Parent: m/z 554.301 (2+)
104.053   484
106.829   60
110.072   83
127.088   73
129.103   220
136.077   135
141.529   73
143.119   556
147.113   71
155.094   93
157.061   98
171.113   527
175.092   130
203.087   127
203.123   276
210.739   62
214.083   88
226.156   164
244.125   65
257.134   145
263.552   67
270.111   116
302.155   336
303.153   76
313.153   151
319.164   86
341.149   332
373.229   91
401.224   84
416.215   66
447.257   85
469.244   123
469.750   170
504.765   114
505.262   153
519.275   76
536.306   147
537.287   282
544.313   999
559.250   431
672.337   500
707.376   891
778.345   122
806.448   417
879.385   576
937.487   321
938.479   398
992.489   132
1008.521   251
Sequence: VAMVYPKGDK (0.99)
Modifications: none | Formula: C50H82N12O14S | Calculated mass: 1106.5794 Da | Share of listed intensity explained: 56% | Backbone bonds with an ion: 8 of 9 | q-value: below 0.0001 | Measured neutral mass: 1106.587 Da
Fragment ions:
ion	m/z
immonium M	104.053
y1-H2O	129.103
immonium Y	136.077
a2	143.119
y1	147.113
b2	171.113
int. AM-CO	175.092
int. AM	203.087
int. PK	226.156
b3	302.155
y3	319.164
a4	373.229
b4	401.224
y4	447.257
y8(2+)	469.244
y9(2+)	504.765
y5	544.313
y6	707.376
y7	806.448
y8	937.487
y9	1008.521

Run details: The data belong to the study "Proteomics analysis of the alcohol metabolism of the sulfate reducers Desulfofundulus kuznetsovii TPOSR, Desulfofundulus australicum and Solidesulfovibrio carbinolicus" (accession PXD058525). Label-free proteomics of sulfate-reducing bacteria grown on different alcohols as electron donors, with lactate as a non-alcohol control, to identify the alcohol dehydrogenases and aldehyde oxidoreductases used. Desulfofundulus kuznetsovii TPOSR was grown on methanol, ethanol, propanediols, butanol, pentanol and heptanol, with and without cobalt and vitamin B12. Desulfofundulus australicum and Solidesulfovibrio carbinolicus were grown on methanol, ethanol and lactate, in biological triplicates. Mid-exponential cells pelleted, sonicated, reduced (DTT), urea-denatured, acrylamide-alkylated, protein aggregation capture on magnetic beads, on-bead trypsin digestion, C8 cleanup; label-free nLC-MS/MS on Orbitrap Exploris 480. The sample: material: cells; genotype: wild type; treatment: electron donor: ethanol; dose: 20 mM; medium: sulfate basal medium with cobalt and vitamin B12; time: mid-exponential phase. Digest: trypsin. MS2 spectra: HCD, acquired on Orbitrap Exploris 480.